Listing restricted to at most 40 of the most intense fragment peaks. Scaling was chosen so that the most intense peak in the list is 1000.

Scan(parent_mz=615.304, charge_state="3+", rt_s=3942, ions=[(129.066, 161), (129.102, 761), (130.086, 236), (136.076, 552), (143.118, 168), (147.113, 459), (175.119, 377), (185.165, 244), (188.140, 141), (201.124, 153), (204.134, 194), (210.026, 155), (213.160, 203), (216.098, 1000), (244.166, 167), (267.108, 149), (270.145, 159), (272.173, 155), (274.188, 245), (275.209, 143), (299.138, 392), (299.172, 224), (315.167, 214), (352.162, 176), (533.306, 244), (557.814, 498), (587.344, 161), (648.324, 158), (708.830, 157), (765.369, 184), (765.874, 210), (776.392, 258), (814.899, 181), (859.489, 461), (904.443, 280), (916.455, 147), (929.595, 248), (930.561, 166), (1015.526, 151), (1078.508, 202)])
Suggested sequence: TNVINSHTNQSDGSTLR
Conf.: probable, 90%
Runners-up: none
Molecular formula: C73H122N26O30; Monoisotopic mass: 1842.8820 Da; Intensity explained: 28%; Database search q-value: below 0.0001; From protein: E3 ubiquitin-protein ligase RNF6 (Rnf6, Q9DBU5); Position in protein: 240-256; Protein's organism: Mus musculus; Neutral mass: 1842.890 Da; Order not shown by the fragments: T1-N2, N5-H7, T8-S11, G13-L16
Peak labels: 175.119 [y1] | 533.306 [y5] | 648.324 [y6] | 1078.508 [y10] | 708.830 [y13²⁺] | 765.369 [y14²⁺] | 814.899 [y15²⁺] | 216.098 [b2] | 315.167 [b3] | 765.874 [y14²⁺ isotope]

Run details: The sample originates from Mus musculus. The digest was prepared with trypsin. For these measurements the instrument was Q Exactive Plus and fragmentation was done by HCD.